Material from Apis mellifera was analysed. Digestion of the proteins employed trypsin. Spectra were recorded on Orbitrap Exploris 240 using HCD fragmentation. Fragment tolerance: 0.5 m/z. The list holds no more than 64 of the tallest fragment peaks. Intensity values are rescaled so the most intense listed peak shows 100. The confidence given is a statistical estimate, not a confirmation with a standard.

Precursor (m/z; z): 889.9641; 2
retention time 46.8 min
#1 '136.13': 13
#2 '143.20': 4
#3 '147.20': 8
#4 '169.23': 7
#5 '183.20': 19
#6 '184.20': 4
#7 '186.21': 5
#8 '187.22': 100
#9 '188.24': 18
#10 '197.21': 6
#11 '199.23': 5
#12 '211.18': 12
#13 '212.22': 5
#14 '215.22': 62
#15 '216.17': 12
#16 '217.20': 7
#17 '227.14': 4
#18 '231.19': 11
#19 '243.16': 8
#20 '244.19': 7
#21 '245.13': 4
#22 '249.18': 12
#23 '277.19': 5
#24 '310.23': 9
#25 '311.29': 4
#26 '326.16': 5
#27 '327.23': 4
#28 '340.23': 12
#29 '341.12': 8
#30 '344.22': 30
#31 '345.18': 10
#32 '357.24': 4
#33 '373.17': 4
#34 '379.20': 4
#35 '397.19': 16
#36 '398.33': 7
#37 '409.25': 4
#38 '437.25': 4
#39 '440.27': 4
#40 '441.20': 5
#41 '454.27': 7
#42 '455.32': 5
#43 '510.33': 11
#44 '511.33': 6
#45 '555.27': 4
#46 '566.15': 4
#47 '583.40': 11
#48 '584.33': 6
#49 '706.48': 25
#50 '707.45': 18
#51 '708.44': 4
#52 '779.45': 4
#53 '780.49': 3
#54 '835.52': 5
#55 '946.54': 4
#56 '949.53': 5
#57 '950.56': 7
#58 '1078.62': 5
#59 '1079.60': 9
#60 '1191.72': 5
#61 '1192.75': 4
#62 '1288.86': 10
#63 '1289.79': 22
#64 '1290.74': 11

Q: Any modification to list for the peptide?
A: The answer is no.

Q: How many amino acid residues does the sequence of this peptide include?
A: 15 residues long.

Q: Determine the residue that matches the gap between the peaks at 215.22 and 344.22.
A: The spacing of 129.00 matches glutamate (E), whose residue mass is 129.04.

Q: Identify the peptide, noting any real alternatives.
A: TIEFPLENEPVLSYK 99%

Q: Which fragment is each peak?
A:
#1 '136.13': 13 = Imm-Y
#2 '143.20': 4 = unassigned
#3 '147.20': 8 = y1
#4 '169.23': 7 = unassigned
#5 '183.20': 19 = unassigned
#6 '184.20': 4 = unassigned
#7 '186.21': 5 = unassigned
#8 '187.22': 100 = a2
#9 '188.24': 18 = unassigned
#10 '197.21': 6 = b2-H2O
#11 '199.23': 5 = unassigned
#12 '211.18': 12 = unassigned
#13 '212.22': 5 = unassigned
#14 '215.22': 62 = b2
#15 '216.17': 12 = unassigned
#16 '217.20': 7 = unassigned
#17 '227.14': 4 = unassigned
#18 '231.19': 11 = unassigned
#19 '243.16': 8 = unassigned
#20 '244.19': 7 = unassigned
#21 '245.13': 4 = unassigned
#22 '249.18': 12 = unassigned
#23 '277.19': 5 = unassigned
#24 '310.23': 9 = y2
#25 '311.29': 4 = unassigned
#26 '326.16': 5 = b3-H2O
#27 '327.23': 4 = unassigned
#28 '340.23': 12 = unassigned
#29 '341.12': 8 = unassigned
#30 '344.22': 30 = b3
#31 '345.18': 10 = unassigned
#32 '357.24': 4 = unassigned
#33 '373.17': 4 = unassigned
#34 '379.20': 4 = y3-H2O
#35 '397.19': 16 = y3
#36 '398.33': 7 = unassigned
#37 '409.25': 4 = unassigned
#38 '437.25': 4 = unassigned
#39 '440.27': 4 = unassigned
#40 '441.20': 5 = unassigned
#41 '454.27': 7 = unassigned
#42 '455.32': 5 = unassigned
#43 '510.33': 11 = y4
#44 '511.33': 6 = unassigned
#45 '555.27': 4 = unassigned
#46 '566.15': 4 = unassigned
#47 '583.40': 11 = unassigned
#48 '584.33': 6 = unassigned
#49 '706.48': 25 = y6
#50 '707.45': 18 = unassigned
#51 '708.44': 4 = unassigned
#52 '779.45': 4 = unassigned
#53 '780.49': 3 = unassigned
#54 '835.52': 5 = y7
#55 '946.54': 4 = unassigned
#56 '949.53': 5 = y8
#57 '950.56': 7 = unassigned
#58 '1078.62': 5 = y9
#59 '1079.60': 9 = unassigned
#60 '1191.72': 5 = y10
#61 '1192.75': 4 = y10 M+1
#62 '1288.86': 10 = y11
#63 '1289.79': 22 = unassigned
#64 '1290.74': 11 = unassigned

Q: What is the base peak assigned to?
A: The peak at m/z 187.22 is assigned to a2, which represents the first 2 residues (TI), charge 1+, minus CO.

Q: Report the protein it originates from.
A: Multifunctional fusion protein (LOC551113, A0A7M7GYT3), residues 30 to 44.

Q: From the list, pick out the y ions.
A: y1, y2, y3, y4, y6, y7, y8, y9, y10 and y11.

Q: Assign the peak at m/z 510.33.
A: At m/z 510.33: y4, corresponding to the last 4 residues (LSYK), charge 1+.